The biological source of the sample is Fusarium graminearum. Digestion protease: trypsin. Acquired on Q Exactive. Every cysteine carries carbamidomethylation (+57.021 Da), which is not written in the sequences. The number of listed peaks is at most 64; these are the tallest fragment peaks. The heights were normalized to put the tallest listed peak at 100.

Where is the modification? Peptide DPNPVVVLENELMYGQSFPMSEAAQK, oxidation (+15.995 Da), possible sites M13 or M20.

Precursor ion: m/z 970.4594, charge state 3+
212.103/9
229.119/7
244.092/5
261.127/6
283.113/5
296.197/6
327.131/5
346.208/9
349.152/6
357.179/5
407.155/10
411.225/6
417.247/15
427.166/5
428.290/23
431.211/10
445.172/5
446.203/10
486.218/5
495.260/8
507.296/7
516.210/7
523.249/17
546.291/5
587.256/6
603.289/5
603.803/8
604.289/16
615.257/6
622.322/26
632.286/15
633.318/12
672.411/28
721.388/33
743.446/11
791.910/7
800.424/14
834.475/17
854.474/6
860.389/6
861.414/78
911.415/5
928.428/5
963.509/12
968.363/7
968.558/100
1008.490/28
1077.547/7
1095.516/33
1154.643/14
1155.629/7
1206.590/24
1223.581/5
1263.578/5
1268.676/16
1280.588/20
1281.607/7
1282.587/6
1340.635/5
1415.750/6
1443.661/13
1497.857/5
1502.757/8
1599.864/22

The assignment to M13 agrees with y8 at 861.414, y9 at 1008.490 and y10 at 1095.516, while the assignment to M20 does not. Modification site M13, peptide DPNPVVVLENELM[+15.9949]YGQSFPMSEAAQK.

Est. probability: 0.99
Peak assignments:
- 346.208: y3
- 417.247: y4
- 546.291: y5
- 633.318: y6
- 861.414: y8
- 431.211: y8++
- 1008.490: y9
- 1095.516: y10
- 1223.581: y11
- 1280.588: y12
- 1443.661: y13
- 327.131: b3
- 523.249: b5
- 622.322: b6
- 721.388: b7
- 834.475: b8
- 963.509: b9
- 1077.547: b10
- 1206.590: b11
- 603.289: y11-H2O++
- 1263.578: y12-NH3
- 632.286: y12-NH3++
- 1340.635: y24-NH3++
- 407.155: b4-NH3
- 495.260: a5
- 212.103: PN internal
- 244.092: EN internal
- 261.127: LM[+15.9949] internal
- 296.197: PVV internal
- 349.152: YGQ internal
- 357.179: LEN internal
- 445.172: PMSE internal
- 486.218: LENE internal
- 507.296: PNPVV internal
- 516.210: PMSEA internal